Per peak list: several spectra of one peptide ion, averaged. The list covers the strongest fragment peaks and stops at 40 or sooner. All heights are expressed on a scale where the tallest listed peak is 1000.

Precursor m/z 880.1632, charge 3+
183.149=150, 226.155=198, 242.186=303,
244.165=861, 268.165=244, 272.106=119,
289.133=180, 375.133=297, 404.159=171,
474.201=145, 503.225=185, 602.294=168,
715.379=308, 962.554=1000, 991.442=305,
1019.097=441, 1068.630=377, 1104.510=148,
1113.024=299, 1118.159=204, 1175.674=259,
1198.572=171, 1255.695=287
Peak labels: y(17)²⁺ at 962.554 | y(18)²⁺ at 1019.097 | y(19)²⁺ at 1068.630 | y(20)²⁺ at 1118.159 | y(21)²⁺ at 1175.674 | y(22)²⁺ at 1255.695 | b(2) at 289.133 | b(3) at 404.159 | b(4) at 503.225 | b(5) at 602.294 | b(6) at 715.379 | b(2)-NH3 at 272.106 | int. C[Carbamidomethyl]DV at 375.133 | int. C[Carbamidomethyl]DVV at 474.201
Putative peptide: KC[Carbamidomethyl]DVVLPLVAIATPIEYTRNPLR
Confidence: 0.90
Runners-up: n/a
Modifications: carbamidomethylation on C2 | Monoisotopic mass: 2637.4676 Da | Bonds covered: 6 of 22 | Protein: Bifunctional polymyxin resistance protein ArnA (arnA, P77398) | Residues: 382-404 | Order not shown by the fragments: P7-R23

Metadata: Sample source (organism): Escherichia coli. Fragmented by HCD.